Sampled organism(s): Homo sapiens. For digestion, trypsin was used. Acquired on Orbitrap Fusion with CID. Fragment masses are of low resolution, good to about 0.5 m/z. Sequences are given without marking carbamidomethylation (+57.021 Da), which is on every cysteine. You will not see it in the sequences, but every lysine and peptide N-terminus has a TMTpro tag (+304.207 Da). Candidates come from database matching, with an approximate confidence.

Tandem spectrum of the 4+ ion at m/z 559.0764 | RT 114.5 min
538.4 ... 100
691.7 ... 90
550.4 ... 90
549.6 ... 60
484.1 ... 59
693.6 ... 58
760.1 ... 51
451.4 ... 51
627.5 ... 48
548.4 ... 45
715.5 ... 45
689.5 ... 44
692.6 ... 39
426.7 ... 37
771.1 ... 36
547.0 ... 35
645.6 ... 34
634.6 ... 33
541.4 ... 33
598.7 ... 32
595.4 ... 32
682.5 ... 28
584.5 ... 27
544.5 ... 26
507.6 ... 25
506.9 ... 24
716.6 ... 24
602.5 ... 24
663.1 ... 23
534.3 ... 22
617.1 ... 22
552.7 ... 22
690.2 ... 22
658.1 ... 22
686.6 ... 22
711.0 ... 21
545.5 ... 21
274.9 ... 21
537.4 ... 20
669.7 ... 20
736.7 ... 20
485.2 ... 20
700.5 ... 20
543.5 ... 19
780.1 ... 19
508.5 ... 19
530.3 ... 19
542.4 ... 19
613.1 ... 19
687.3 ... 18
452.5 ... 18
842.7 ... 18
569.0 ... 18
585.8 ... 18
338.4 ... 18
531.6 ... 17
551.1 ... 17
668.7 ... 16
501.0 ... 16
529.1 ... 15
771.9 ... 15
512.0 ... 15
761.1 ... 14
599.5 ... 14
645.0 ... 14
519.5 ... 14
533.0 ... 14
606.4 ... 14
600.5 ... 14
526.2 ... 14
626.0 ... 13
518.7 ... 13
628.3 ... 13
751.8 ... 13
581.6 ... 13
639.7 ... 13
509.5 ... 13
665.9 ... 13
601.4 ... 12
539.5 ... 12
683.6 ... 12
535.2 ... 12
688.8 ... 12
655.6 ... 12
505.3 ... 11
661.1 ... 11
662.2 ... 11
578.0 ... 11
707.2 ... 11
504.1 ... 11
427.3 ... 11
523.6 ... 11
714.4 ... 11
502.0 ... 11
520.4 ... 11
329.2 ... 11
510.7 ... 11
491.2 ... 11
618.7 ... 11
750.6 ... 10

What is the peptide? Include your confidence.
ILALHNMVQFSHSK (confident, 99%)

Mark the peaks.
y2 (538.4), y9^2 (691.7), b7^2 (549.6), b6^2 (484.1), y10^2 (760.1), y1 (451.4), b4 (715.5), y8^2 (634.6), b13^3 (595.4), b4 iso1 (716.6), b3 (602.5), b9^2 (663.1), b10^2 (736.7), b11^2 (780.1), y1 iso1 (452.5), y7^2 (569.0), y2 iso1 (539.5)